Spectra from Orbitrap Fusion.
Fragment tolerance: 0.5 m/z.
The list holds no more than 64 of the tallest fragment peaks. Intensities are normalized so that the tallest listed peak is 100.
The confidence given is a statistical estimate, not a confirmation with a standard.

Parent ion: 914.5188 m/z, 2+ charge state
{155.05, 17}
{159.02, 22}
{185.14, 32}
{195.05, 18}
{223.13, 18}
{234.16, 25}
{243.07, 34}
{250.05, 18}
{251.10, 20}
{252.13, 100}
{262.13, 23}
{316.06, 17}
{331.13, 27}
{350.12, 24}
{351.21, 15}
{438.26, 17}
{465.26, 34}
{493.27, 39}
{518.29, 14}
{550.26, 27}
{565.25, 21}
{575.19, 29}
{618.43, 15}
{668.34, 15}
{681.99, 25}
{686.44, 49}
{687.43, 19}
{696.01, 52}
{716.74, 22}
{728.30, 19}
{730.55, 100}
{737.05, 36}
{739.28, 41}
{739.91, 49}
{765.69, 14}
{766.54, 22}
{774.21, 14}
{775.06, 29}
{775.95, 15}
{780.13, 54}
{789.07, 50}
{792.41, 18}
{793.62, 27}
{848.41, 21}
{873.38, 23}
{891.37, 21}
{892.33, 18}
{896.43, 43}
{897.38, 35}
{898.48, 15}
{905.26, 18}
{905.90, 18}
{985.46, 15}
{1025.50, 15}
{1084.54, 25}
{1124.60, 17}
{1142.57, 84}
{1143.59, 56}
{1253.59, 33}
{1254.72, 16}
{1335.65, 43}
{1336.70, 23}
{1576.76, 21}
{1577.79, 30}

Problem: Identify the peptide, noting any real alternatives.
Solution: IELHGK(+8.01)PIEVEHSVPK(+8.01) - secure, 99%

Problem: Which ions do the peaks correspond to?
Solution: 155.05 = y1 | 252.13 = y2 | 351.21 = y3 | 438.26 = y4 | 575.19 = y5 | 1142.57 = y10 | 1335.65 = y12 | 737.05 = y13 2+ | 793.62 = y14 2+ | 243.07 = b2 | 493.27 = b4 | 550.26 = b5 | 686.44 = b6 | 896.43 = b8 | 1025.50 = b9 | 1124.60 = b10 | 1253.59 = b11 | 696.01 = b12 2+ | 739.28 = b13 2+ | 1576.76 = b14 | 789.07 = b14 2+ | 234.16 = y2-H2O | 668.34 = b6-H2O | 465.26 = a4 | 905.26 = p-H2O 2+ | 687.43 = b6 isotope | 1143.59 = y10 isotope | 1254.72 = b11 isotope | 1336.70 = y12 isotope

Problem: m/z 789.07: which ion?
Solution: What appears at m/z 789.07 is b14 2+, namely the first 14 residues (IELHGKPIEVEHSV), charge 2+.

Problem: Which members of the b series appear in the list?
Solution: b2, b4, b5, b6, b8, b9, b10, b11, b12, b13 and b14.

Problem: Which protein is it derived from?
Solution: Insulin-like growth factor 2 mRNA-binding protein 3 (IGF2BP3, O00425), residues 61 to 76.